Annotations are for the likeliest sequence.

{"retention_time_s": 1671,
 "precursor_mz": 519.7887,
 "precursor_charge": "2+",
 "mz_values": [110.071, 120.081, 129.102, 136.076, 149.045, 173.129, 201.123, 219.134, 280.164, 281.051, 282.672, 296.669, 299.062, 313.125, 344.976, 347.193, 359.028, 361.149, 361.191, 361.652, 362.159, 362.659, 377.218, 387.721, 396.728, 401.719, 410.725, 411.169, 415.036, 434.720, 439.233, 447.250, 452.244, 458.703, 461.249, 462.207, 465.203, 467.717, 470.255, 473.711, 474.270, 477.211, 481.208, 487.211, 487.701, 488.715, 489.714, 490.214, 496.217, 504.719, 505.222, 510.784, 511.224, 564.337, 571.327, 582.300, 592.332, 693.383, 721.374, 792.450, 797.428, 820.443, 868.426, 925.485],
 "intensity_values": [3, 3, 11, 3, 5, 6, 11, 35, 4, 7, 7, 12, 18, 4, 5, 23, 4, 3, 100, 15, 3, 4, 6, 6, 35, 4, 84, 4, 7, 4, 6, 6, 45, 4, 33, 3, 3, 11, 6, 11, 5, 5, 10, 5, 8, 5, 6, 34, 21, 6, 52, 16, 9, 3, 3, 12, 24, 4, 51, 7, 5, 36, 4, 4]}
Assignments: {"y2 +TV": 219.134, "y4 +EV": 447.250, "y7 +RGH": 797.428, "y8 +Q": 925.485, "b5": 592.332, "b5++": 296.669, "b6 +E": 721.374, "b6++": 361.191, "b7 +V": 820.443, "b7++": 410.725, "b8++ +T": 461.249, "y2-H2O": 201.123, "b7-H2O++": 401.719, "b8-H2O++": 452.244, "a5": 564.337, "a6": 693.383, "a7": 792.450, "parent-H2O++": 510.784, "Imm-H": 110.071}
Best hit: IQRGHEVTV - 0.99
Chemical formula: C44H75N15O14 | Monoisotopic mass: 1037.5618 Da | Source protein: UDP-glucuronosyltransferase 2B7 (UGT2B7, P16662) | Location: 47-55 | Neutral mass: 1037.563 Da

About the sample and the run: Biological source: Homo sapiens. The sample: extract: HLA-I bound peptides (immunoprecipitation). Enzyme: none (no digestion step). Measured on Orbitrap Fusion Lumos (HCD).